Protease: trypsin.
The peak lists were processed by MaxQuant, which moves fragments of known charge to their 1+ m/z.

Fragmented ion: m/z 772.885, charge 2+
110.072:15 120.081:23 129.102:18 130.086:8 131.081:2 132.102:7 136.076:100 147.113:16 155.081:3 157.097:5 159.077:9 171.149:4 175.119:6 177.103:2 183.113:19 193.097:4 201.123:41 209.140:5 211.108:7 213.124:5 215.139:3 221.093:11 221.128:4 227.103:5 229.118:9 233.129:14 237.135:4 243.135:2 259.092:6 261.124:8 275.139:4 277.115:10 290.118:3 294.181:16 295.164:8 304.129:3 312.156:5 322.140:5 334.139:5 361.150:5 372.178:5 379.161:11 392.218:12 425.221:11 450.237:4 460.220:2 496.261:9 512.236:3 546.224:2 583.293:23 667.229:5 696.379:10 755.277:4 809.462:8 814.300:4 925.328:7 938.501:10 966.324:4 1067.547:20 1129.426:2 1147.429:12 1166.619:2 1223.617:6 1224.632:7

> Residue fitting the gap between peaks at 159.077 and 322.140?
The separation is 163.063, consistent with tyrosine (Y) at residue mass 163.063.

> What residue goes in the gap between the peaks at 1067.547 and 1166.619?
A difference of 99.072 is observed; it matches valine (V), residue mass 99.068.

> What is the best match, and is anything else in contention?
TGYGVEELISAMFK
P(correct): 99%

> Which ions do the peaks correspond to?
immonium F 120.081, y1-H2O 129.102, y1-NH3 130.086, a2 131.081, immonium Y 136.076, y1 147.113, internal GV 157.097, b2 159.077, internal IS-H2O 183.113, internal GY-CO 193.097, internal IS 201.123, internal VE-H2O 211.108, internal EL-CO 215.139, internal GY 221.093, internal VE 229.118, internal EL 243.135, internal EE 259.092, internal SAM 290.118, y2 294.181, b3-H2O 304.129, b3 322.140, b4-H2O 361.150, internal EEL 372.178, b4 379.161, y3 425.221, b5-H2O 460.220, y4 496.261, y5 583.293, y6 696.379, y7 809.462, y8 938.501, y9 1067.547, y10 1166.619

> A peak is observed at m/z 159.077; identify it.
m/z 159.077, ion b2, the first 2 residues (TG), charge 1+.

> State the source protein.
Nitric oxide-associated protein 1 (LOC118262581, A0A9R0EF63, Spodoptera frugiperda), residues 367 to 380 (not unique: other genes encoding it, 1).

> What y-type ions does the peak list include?
y1, y2, y3, y4, y5, y6, y7, y8, y9 and y10.